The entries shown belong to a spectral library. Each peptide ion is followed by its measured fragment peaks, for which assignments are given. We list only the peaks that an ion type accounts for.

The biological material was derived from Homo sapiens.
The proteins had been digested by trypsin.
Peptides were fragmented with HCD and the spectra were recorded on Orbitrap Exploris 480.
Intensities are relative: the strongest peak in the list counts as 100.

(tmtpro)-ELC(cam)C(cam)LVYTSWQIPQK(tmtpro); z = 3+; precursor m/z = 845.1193
1) 136.075 / 19 (Imm-Y)
2) 159.091 / 28 (Imm-W)
3) 226.118 / 3 (int PQ)
4) 246.123 / 4 (int SW-CO)
5) 247.107 / 3 (int YT-H2O)
6) 265.118 / 3 (int YT)
7) 274.118 / 7 (int SW)
8) 305.214 / 7 (tag ion)
9) 315.145 / 8 (int WQ)
10) 330.206 / 2 (y3-NH3++)
11) 338.719 / 17 (y3++)
12) 402.177 / 3 (int SWQ)
13) 434.256 / 6 (b1)
14) 451.319 / 32 (y1)
15) 547.340 / 5 (b2)
16) 562.350 / 5 (y2-NH3)
17) 579.377 / 10 (y2)
18) 676.430 / 100 (y3)
19) 707.372 / 7 (b3)
20) 789.514 / 10 (y4)
21) 839.407 / 3 (a4)
22) 867.401 / 24 (b4)
23) 917.570 / 3 (y5)
24) 952.489 / 5 (a5)
25) 980.485 / 35 (b5)
26) 1051.556 / 3 (a6)
27) 1079.553 / 42 (b6)
28) 1242.617 / 10 (b7)
29) 1343.663 / 4 (b8)
30) 1412.687 / 6 (b9-H2O)
31) 1430.692 / 2 (b9)
Posterior probability: 99%

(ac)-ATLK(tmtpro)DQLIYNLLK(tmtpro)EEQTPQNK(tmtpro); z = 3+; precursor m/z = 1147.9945
1) 136.075 / 7 (Imm-Y)
2) 305.214 / 27 (tag ion)
3) 380.747 / 5 (b4++)
4) 451.319 / 29 (y1)
5) 548.334 / 4 (y2-NH3)
6) 558.832 / 7 (b7++)
7) 565.361 / 17 (y2)
8) 676.394 / 5 (y3-NH3)
9) 693.422 / 4 (y3)
10) 732.495 / 4 (a4)
11) 760.486 / 12 (b4)
12) 762.469 / 3 (int TLK(tmtpro)D)
13) 773.447 / 5 (y4-NH3)
14) 790.473 / 100 (y4)
15) 810.469 / 6 (b11++)
16) 855.484 / 8 (y9++)
17) 875.512 / 26 (b5)
18) 891.523 / 17 (y5)
19) 912.030 / 4 (y10++)
20) 968.568 / 5 (y11++)
21) 1002.559 / 4 (y6-NH3)
22) 1003.572 / 19 (b6)
23) 1019.580 / 7 (y6)
24) 1025.597 / 6 (y12++)
25) 1083.163 / 8 (b13++)
26) 1088.662 / 6 (a7)
27) 1098.614 / 4 (y13-NH3++)
28) 1116.656 / 21 (b7)
29) 1142.322 / 11 (p-NH3+++)
30) 1212.203 / 6 (b15++)
31) 1229.742 / 26 (b8)
32) 1276.231 / 8 (b16++)
33) 1277.658 / 12 (y8)
34) 1326.757 / 8 (b17++)
35) 1392.804 / 11 (b9)
36) 1506.843 / 7 (b10)
37) 1619.926 / 7 (b11)
38) 1709.955 / 3 (y9)
39) 1733.014 / 9 (b12)
Posterior probability: 99%

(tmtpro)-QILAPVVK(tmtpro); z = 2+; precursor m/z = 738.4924
1) 169.133 / 19 (int PV-CO)
2) 197.128 / 22 (int PV)
3) 305.214 / 53 (tag ion)
4) 433.272 / 52 (b1)
5) 451.319 / 72 (y1)
6) 518.361 / 9 (a2)
7) 546.356 / 52 (b2)
8) 550.387 / 24 (y2)
9) 631.446 / 11 (a3)
10) 659.440 / 66 (b3)
11) 702.483 / 5 (a4)
12) 730.477 / 71 (b4)
13) 746.508 / 100 (y4)
14) 817.545 / 38 (y5)
15) 926.595 / 12 (b6)
16) 930.629 / 10 (y6)
17) 1025.666 / 11 (b7)
18) 1043.712 / 7 (y7)
Posterior probability: 90%
Other contenders: (tmtpro)-QLLAPVVK(tmtpro) (confidence 5%)

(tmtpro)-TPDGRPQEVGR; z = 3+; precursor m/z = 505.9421
1) 112.087 / 9 (Imm-R-NH3)
2) 158.092 / 11 (y1-NH3)
3) 175.119 / 27 (y1)
4) 214.130 / 5 (y2-H2O)
5) 215.113 / 5 (y2-NH3)
6) 305.214 / 6 (tag ion)
7) 331.208 / 12 (y3)
8) 343.185 / 11 (y6++)
9) 406.262 / 16 (b1)
10) 416.236 / 5 (b5++)
11) 449.745 / 100 (y8++)
12) 460.251 / 6 (y4)
13) 547.269 / 4 (y10-NH3++)
14) 555.785 / 8 (y10++)
15) 588.309 / 5 (y5)
16) 593.312 / 9 (b8++)
17) 618.341 / 25 (b3)
18) 667.352 / 4 (y6-H2O)
19) 685.362 / 48 (y6)
20) 881.456 / 7 (y8-NH3)
21) 996.483 / 4 (y9-NH3)
22) 1093.537 / 18 (y10-NH3)
Posterior probability: 99%

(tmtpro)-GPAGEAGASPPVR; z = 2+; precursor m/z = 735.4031
1) 112.087 / 24 (Imm-R-NH3)
2) 175.119 / 100 (y1)
3) 305.214 / 44 (tag ion)
4) 362.235 / 69 (b1)
5) 451.265 / 77 (y4-NH3)
6) 468.292 / 75 (y4)
7) 530.326 / 26 (b3)
8) 716.391 / 29 (b5)
9) 754.418 / 63 (y8)
10) 915.484 / 39 (b8)
11) 940.486 / 29 (y10)
12) 1002.513 / 30 (b9)
13) 1108.573 / 50 (y12)
Posterior probability: 99%